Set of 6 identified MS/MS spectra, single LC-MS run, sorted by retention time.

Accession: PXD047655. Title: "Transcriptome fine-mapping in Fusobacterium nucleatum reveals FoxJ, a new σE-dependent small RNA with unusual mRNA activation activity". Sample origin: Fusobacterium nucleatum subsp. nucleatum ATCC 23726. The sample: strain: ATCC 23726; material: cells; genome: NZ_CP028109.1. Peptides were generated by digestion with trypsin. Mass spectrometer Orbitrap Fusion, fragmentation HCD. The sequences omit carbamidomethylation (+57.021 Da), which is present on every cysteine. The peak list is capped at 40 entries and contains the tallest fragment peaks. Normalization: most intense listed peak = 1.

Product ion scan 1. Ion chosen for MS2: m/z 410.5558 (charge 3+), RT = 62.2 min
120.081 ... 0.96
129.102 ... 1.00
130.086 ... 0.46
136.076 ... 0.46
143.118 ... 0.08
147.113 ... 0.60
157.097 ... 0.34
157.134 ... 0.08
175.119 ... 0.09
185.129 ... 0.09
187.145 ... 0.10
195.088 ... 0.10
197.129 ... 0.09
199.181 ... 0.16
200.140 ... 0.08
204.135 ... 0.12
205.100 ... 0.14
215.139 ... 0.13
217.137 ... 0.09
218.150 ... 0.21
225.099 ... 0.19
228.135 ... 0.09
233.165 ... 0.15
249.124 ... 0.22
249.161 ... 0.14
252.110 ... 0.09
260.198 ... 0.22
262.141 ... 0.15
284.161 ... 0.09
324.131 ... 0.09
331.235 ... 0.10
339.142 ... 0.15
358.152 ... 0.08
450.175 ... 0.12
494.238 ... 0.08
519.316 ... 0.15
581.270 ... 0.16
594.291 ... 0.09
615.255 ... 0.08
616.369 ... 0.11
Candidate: IFESHNLELK
Conf.: probable
Chemical formula: C56H88N14O17; Calculated mass: 1228.6452 Da; Bond coverage: 3 of 9
Identified fragments: imm(F) (120.08), y1-H2O (129.10), y1-NH3 (130.09), y1 (147.11), a2 (233.17), y2 (260.20), internal-SHN (339.14), internal-HNLE (494.24), y5 (616.37)

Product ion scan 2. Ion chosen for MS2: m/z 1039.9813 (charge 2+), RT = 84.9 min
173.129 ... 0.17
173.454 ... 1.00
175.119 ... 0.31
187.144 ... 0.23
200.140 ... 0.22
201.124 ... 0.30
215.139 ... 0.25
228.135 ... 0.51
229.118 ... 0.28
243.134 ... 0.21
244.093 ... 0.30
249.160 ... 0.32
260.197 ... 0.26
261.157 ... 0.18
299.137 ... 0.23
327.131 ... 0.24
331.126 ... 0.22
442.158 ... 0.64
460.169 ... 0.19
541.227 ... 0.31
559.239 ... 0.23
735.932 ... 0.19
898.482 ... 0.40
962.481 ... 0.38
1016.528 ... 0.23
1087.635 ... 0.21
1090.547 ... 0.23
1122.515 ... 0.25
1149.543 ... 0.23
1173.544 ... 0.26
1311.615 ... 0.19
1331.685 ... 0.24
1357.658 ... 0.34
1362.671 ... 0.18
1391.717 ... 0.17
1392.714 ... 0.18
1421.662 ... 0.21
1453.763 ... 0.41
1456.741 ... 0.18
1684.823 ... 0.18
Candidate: ESGADVVALDCPGCLM[Oxidation]QIK
Conf.: probable
Chemical formula: C85H143N23O31S3; Calculated mass: 2077.9482 Da; Bond coverage: 6 of 18
Identified fragments: internal-GAD (244.09), y2 (260.20), b4-H2O (327.13), internal-SGAD (331.13), b5-H2O (442.16), b5 (460.17), b6-H2O (541.23), b6 (559.24), y8-CH4SO (898.48), y8 (962.48), y9 (1122.52), y10-CH4SO (1173.54), y12-CH4SO (1357.66), y12 (1421.66), y13-CH4SO (1456.74)

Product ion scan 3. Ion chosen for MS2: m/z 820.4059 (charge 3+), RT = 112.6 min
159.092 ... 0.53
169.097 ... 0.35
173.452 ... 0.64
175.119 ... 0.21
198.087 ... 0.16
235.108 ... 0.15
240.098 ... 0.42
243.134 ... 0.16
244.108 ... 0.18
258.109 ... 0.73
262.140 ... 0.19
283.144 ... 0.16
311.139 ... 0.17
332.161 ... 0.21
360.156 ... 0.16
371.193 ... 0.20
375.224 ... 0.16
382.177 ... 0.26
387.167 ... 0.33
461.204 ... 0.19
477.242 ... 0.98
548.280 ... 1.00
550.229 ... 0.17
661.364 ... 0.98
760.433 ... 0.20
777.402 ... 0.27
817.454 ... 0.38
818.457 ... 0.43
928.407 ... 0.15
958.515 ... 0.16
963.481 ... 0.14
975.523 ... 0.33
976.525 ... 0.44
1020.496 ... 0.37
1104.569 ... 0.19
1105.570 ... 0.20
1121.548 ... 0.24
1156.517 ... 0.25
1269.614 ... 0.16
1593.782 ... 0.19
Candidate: EQFYAVKPDFLTGWDSTVLDK
Conf.: probable
Chemical formula: C115H167N25O35; Calculated mass: 2458.2056 Da; Bond coverage: 7 of 20
Identified fragments: imm(W) (159.09), b2-H2O (240.10), b2 (258.11), y2 (262.14), internal-PDF (360.16), y3 (375.22), internal-FYA (382.18), b3-H2O (387.17), b4-H2O (550.23), y7 (777.40), y9 (1020.50), y10 (1121.55), y14 (1593.78)

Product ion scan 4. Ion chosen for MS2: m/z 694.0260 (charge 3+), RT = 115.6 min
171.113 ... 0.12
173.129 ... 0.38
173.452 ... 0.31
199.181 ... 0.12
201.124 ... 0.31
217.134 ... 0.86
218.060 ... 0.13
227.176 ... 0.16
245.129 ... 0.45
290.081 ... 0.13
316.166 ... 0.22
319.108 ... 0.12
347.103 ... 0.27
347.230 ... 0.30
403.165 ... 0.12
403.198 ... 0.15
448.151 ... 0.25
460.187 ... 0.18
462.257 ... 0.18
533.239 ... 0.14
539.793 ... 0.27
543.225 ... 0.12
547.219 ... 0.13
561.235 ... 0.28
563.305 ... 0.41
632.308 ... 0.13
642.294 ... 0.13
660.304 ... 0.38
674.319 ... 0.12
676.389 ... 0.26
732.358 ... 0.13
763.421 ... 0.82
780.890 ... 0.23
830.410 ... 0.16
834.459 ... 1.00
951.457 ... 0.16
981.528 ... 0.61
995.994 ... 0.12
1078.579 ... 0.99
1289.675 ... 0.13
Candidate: VTGCEIIGATPFASLTDSLK
Conf.: confident
Chemical formula: C91H150N22O31S; Calculated mass: 2079.0558 Da; Bond coverage: 12 of 19
Identified fragments: internal-IG (171.11), a2 (173.13), internal-II-CO (199.18), b2 (201.12), internal-PF-CO (217.13), internal-GC (218.06), internal-II (227.18), internal-PF (245.13), internal-CE (290.08), internal-PFA (316.17), internal-TGC (319.11), internal-GCE (347.10), y3 (347.23), internal-CEI (403.17), internal-PFAS (403.20), internal-TGCE (448.15), internal-GCEI (460.19), y4 (462.26), y10++ (539.79), b5 (547.22), y5 (563.31), a6 (632.31), b6-H2O (642.29), b6 (660.30), y6 (676.39), y7 (763.42), b8 (830.41), y8 (834.46), y9 (981.53), y10 (1078.58), y13-H2O (1289.68)

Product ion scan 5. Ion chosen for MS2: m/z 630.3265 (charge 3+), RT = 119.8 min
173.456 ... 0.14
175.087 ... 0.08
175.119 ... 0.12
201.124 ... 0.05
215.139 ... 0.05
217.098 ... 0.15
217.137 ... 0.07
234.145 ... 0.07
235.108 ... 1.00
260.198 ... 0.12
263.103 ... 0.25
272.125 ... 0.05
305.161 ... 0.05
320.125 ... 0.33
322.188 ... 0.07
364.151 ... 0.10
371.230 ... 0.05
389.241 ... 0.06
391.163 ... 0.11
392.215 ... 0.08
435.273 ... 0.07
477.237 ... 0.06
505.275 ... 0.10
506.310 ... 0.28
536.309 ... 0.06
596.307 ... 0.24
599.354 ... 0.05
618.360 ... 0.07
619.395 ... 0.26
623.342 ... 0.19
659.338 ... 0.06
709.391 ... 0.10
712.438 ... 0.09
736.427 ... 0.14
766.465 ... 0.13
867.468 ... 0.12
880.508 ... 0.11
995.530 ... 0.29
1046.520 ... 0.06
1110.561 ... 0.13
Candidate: TSTLQQLASSYLGFSASK
Conf.: probable
Chemical formula: C83H133N21O29; Calculated mass: 1887.9578 Da; Bond coverage: 6 of 17
Identified fragments: y2 (234.15), b3-H2O (272.13), y4 (392.22), y6 (596.31), b6 (659.34), y7 (709.39), y10 (1046.52)
Likely co-fragmented peptide: DFGAMISFELK (2+, m/z 629.31): y2 (260.20), b2 (263.10), b3 (320.13), y3 (389.24), b4 (391.16), y4 (536.31), y5 (623.34), y6 (736.43), y7 (867.47), y9 (995.53)

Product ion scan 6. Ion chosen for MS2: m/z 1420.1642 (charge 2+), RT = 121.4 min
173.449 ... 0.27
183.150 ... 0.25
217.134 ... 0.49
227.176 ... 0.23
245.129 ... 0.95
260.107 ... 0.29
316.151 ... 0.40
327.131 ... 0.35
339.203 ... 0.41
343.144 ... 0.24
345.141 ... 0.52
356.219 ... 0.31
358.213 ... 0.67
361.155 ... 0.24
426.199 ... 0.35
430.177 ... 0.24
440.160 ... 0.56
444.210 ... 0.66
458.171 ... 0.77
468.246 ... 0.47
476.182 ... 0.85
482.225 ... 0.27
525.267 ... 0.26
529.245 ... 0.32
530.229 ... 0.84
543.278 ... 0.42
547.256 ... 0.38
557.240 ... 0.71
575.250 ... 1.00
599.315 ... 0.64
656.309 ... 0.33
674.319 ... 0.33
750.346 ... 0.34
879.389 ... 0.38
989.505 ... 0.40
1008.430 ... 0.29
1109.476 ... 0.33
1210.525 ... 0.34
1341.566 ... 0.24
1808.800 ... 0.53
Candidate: MGATDVVPFLPIQEMTTEECNEISK
Conf.: confident
Chemical formula: C121H195N29O43S3; Calculated mass: 2838.3126 Da; Bond coverage: 12 of 24
Identified fragments: internal-PF-CO (217.13), internal-PF (245.13), b3 (260.11), internal-TDV (316.15), internal-PIQ (339.20), b4-H2O (343.14), internal-GATD (345.14), internal-PFL (358.21), b4 (361.16), internal-NEIS (444.21), b5-H2O (458.17), internal-PIQE (468.25), b5 (476.18), a6 (547.26), b6-H2O (557.24), b6 (575.25), b7-H2O (656.31), b7 (674.32), y6 (750.35), y7 (879.39), y8 (1008.43), y9 (1109.48), y10 (1210.53), y11 (1341.57), y15 (1808.80)